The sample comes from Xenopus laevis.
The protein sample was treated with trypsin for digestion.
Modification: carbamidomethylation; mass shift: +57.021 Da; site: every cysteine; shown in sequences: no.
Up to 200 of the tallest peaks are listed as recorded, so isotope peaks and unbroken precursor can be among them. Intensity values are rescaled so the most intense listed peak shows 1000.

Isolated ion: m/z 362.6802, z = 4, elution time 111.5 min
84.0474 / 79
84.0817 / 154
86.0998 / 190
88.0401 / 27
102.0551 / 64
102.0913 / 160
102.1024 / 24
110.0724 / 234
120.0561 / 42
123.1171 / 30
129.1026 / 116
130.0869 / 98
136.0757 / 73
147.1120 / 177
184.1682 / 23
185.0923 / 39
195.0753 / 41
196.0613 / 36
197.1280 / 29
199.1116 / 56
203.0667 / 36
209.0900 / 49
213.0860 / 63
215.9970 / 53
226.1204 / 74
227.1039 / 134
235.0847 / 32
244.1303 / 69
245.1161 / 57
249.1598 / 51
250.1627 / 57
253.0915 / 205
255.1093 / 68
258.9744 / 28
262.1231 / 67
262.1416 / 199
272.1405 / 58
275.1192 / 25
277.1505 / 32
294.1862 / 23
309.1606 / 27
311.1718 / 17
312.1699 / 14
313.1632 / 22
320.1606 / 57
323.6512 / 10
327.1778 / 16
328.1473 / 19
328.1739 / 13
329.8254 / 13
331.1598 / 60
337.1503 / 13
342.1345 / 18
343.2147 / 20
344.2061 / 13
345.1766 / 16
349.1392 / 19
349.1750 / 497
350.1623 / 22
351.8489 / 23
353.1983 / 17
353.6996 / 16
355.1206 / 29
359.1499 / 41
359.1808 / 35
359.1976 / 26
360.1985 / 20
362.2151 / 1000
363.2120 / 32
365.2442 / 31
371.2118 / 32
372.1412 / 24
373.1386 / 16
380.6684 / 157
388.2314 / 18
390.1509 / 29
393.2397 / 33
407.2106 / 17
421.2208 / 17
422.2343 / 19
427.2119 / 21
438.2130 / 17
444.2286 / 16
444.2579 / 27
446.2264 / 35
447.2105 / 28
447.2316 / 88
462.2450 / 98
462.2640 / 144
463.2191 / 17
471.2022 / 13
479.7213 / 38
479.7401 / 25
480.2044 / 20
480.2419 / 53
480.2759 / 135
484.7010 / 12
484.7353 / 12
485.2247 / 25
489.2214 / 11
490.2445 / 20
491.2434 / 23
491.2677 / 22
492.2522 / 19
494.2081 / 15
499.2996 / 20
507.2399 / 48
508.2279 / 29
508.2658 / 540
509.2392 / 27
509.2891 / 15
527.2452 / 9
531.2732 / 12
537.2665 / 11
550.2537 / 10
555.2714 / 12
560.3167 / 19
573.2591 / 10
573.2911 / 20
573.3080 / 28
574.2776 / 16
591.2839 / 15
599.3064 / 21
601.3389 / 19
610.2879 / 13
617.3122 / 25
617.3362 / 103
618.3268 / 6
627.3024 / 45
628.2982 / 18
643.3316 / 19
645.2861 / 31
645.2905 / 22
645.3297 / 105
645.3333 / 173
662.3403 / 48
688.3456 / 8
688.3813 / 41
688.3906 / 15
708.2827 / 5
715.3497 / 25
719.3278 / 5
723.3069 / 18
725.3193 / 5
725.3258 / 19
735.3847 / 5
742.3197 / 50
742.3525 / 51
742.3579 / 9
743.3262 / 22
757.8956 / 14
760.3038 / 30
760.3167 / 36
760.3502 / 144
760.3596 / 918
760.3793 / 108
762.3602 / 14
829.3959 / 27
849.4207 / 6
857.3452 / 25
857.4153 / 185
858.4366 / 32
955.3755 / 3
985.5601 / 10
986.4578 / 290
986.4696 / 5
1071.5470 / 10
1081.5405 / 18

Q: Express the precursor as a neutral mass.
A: 1446.692 Da = 4 × (m/z − 1.00728).

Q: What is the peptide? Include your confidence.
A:
  DRVHHDPELSDK: confident, 99%

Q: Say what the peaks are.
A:
mz,ion
147.11,y1
262.14,y2
349.18,y3
462.26,y4
591.28,y5
688.35,y6
272.14,b2
371.21,b3
508.27,b4
645.33,b5
760.35,b6
380.67,b6++
857.42,b7
986.46,b8
550.25,b9++
129.10,y1-H2O
130.09,y1-NH3
244.13,y2-H2O
245.12,y2-NH3
331.16,y3-H2O
444.26,y4-H2O
573.31,y5-H2O
574.28,y5-NH3
255.11,b2-NH3
353.20,b3-H2O
490.24,b4-H2O
491.24,b4-NH3
627.30,b5-H2O
742.35,b6-H2O
484.74,b8-H2O++
485.22,b8-NH3++
1081.54,b9-H2O
88.04,a1
343.21,a3
480.28,a4
617.34,a5
185.09,internal DP-CO
199.11,internal PE-CO
203.07,internal SD
209.09,internal PE-H2O
213.09,internal DP
227.10,internal PE
253.09,internal HD
342.13,internal DPE
390.15,internal HHD
393.24,internal RVH
489.22,internal VHHD
84.05,imm(E-H2O)
84.08,imm(K-NH3)
86.10,imm(L/I)
102.06,imm(E)
110.07,imm(H)
628.30,b5-H2O iso1